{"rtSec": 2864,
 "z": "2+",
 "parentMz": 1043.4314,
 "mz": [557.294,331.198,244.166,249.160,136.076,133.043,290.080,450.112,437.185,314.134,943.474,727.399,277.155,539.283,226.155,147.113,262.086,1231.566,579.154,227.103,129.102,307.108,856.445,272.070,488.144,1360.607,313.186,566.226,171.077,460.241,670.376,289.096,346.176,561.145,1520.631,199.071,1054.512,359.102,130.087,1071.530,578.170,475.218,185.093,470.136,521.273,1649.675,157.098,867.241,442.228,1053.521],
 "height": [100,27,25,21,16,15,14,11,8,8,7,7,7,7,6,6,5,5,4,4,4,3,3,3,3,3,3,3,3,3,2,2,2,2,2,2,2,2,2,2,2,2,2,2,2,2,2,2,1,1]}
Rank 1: YIC(cam)EC(cam)EC(cam)QSEGIPESPK
Probability: 99%
PTMs: carbamidomethylation on C3, carbamidomethylation on C5 and carbamidomethylation on C7
Elemental formula: C85H132N22O33S3
Mass error: -0.3 ppm
Cleavages seen: 15 of 16
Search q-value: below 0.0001
Species: Homo sapiens
Stretches of unproven order: Y1-I2
Marked peaks:
129.102  y(1)-H2O
130.087  y(1)-NH3
133.043  imm. C(cam)
136.076  imm. Y
147.113  y(1)
157.098  int(SP-CO)
185.093  int(SP)
226.155  y(2)-H2O
227.103  int(PE)
244.166  y(2)
249.160  a(2)
262.086  int(C(cam)E-CO)
272.070  int(C(cam)E-H2O)
277.155  b(2)
289.096  int(C(cam)Q)
290.080  int(C(cam)E)
313.186  y(3)-H2O
314.134  int(PES)
331.198  y(3)
437.185  b(3)
442.228  y(4)-H2O
450.112  int(C(cam)EC(cam))
460.241  y(4)
539.283  y(5)-H2O
557.294  y(5)
566.226  b(4)
578.170  int(C(cam)EC(cam)Q)
579.154  int(C(cam)EC(cam)E)
670.376  y(6)
727.399  y(7)
856.445  y(8)
943.474  y(9)
1053.521  y(10)-H2O
1054.512  y(10)-NH3
1071.530  y(10)
1231.566  y(11)
1360.607  y(12)
1520.631  y(13)
1649.675  y(14)

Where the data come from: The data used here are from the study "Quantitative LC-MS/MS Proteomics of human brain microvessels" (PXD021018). Derived from Homo sapiens. Conditions of this sample: material: brain microvessels; extract: tryptic peptides (FASP). Digested with trypsin. The spectra come from Q Exactive HF, and fragmentation was by HCD.